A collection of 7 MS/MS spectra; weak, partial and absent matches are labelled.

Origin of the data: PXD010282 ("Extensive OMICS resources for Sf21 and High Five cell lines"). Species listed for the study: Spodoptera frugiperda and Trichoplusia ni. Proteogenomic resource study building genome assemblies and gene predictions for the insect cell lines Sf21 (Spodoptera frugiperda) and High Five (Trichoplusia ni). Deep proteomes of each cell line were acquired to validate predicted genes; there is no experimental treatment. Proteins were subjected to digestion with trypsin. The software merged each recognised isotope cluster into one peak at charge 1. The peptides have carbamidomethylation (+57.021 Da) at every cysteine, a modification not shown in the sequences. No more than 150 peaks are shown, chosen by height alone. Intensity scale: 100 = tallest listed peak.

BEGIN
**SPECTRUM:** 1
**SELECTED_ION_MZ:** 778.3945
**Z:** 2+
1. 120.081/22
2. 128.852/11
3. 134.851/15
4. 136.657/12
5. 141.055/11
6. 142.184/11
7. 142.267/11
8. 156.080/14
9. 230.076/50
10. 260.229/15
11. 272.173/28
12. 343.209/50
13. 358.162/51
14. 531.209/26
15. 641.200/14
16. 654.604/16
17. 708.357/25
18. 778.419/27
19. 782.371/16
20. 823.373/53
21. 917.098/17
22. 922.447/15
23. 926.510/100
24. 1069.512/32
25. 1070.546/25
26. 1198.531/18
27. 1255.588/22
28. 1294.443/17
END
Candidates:
#1 [Acetyl]-MLEDVGNGELIAPR (likely)
Explained peaks: 272.173 y2; 343.209 y3; 926.510 y9; 531.209 b4; 358.162 int. LED

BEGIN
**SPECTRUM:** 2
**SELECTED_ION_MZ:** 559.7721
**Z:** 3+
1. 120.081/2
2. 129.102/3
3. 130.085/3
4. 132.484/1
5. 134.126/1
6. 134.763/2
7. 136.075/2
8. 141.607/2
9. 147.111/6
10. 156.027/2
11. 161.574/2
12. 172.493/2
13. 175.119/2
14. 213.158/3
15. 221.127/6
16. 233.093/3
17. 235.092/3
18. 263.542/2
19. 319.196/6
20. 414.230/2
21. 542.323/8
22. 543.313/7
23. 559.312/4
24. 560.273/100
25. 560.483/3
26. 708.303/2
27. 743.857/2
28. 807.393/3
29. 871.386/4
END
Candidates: none found

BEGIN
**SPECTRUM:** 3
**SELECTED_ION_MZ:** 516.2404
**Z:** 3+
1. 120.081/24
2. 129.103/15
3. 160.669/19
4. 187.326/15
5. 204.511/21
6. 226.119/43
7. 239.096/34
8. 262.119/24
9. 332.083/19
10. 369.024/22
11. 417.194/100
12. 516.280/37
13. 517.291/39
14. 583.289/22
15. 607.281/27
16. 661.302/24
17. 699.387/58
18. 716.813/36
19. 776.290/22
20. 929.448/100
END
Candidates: unknown

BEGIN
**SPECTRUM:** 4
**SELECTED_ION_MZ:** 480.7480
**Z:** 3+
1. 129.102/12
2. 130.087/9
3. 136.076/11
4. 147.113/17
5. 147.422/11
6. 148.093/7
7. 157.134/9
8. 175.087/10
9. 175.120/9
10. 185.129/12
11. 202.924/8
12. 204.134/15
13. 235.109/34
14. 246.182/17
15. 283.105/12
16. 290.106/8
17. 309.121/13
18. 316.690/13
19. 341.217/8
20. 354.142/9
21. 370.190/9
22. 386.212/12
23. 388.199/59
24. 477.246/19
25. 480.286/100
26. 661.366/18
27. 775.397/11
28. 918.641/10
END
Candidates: none found

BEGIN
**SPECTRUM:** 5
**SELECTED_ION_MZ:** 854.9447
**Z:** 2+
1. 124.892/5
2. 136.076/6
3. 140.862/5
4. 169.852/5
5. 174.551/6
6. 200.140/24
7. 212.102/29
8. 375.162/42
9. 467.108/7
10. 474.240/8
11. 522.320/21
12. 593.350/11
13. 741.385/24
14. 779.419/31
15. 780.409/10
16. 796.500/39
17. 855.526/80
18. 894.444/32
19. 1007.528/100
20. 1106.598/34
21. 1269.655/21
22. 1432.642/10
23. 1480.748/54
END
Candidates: no reliable match

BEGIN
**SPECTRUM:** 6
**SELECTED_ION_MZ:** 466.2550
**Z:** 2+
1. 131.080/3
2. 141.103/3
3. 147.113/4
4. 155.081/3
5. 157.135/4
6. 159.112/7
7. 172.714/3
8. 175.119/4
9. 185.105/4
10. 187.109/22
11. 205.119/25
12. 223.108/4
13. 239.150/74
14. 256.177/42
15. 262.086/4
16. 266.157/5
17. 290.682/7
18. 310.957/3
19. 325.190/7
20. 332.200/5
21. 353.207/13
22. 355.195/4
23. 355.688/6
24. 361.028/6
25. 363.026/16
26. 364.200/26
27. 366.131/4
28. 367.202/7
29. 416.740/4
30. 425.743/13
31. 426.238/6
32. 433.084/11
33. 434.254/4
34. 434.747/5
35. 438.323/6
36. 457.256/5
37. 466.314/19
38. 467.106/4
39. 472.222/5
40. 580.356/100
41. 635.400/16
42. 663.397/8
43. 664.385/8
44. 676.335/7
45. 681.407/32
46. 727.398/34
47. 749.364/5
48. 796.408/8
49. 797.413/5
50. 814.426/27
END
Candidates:
#1 VRPLNM[Oxidation]SV (toss-up)
Explained peaks: 205.119 y2; 676.335 y6; 256.177 b2; 580.356 b5; 290.682 b5++; 727.398 b6; 364.200 b6++; 814.426 b7; 187.109 y2-H2O; 239.150 b2-NH3; 663.397 b6-CH4SO; 355.195 b6-H2O++; 355.688 b6-NH3++; 796.408 b7-H2O; 434.254 precursor-CH4SO++; 262.086 int. NM[Oxidation]; 325.190 int. PLN; 472.222 int. PLNM[Oxidation]; 797.413 b7-H2O isotope

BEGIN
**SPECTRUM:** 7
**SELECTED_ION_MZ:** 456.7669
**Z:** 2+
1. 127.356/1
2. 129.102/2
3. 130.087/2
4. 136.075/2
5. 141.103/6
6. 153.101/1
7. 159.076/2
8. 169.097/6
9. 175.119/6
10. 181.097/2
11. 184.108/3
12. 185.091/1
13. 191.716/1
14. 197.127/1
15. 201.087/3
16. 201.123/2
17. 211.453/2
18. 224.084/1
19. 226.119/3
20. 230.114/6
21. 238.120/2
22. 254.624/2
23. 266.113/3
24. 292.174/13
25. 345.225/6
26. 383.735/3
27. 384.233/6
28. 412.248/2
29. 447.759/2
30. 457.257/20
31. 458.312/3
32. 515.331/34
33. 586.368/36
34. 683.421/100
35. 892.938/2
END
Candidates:
#1 AGTPAGLAVR (very likely)
Modifications: none; Precursor error: +0.4 ppm; Order not fixed by the main ion series: A1-T3, G6-L7, A8-V9
Explained peaks: 175.119 y1; 345.225 y3; 515.331 y5; 586.368 y6; 683.421 y7; 230.114 b3; 383.735 y8-H2O++; 412.248 y9-H2O++; 447.759 precursor-H2O++; 141.103 int. PA-CO; 159.076 int. GT; 169.097 int. PA; 226.119 int. PAG